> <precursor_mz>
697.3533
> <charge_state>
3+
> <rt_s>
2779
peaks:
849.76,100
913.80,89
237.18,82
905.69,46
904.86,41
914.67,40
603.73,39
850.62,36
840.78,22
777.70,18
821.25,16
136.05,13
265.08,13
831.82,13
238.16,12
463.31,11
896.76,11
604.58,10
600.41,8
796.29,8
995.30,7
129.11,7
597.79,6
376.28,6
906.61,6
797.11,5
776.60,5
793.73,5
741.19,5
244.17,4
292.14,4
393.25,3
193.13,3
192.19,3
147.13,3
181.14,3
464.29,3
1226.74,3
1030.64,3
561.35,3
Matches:
* TYQGSYGFRLGFLHSGTAK: 0.99
Mods: none
Molecular formula: C96H140N26O27
Calculated mass: 2089.0381 Da
Mass error: -0.0 ppm
Bond coverage: 9 of 18
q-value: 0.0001
Protein's organism: Homo sapiens
Observed mass: 2089.038 Da
Fragment matches: [(849.76, "y_16++"), (913.80, "y_17++"), (237.18, "a_2"), (840.78, "y_16-H2O++"), (777.70, "y_14++"), (821.25, "y_15++"), (136.05, "Imm-Y"), (265.08, "b_2"), (463.31, "y_5"), (600.41, "y_6"), (995.30, "y_18++"), (129.11, "y_1-H2O"), (393.25, "b_3"), (147.13, "y_1"), (464.29, "y_5 13C"), (1030.64, "y_10")]

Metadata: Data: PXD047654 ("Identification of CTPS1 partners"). organism=Homo sapiens. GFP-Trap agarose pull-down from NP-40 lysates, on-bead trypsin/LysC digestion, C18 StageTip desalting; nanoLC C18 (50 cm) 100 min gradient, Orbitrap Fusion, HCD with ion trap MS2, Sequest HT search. Experimental condition: strain: HEK293T; material: cells; extract: GFP-Trap immunoprecipitate, on-bead tryptic digest. The digestion used trypsin. Instrument: Orbitrap Fusion, HCD. The fragment scans are low resolution (about ±0.5 m/z).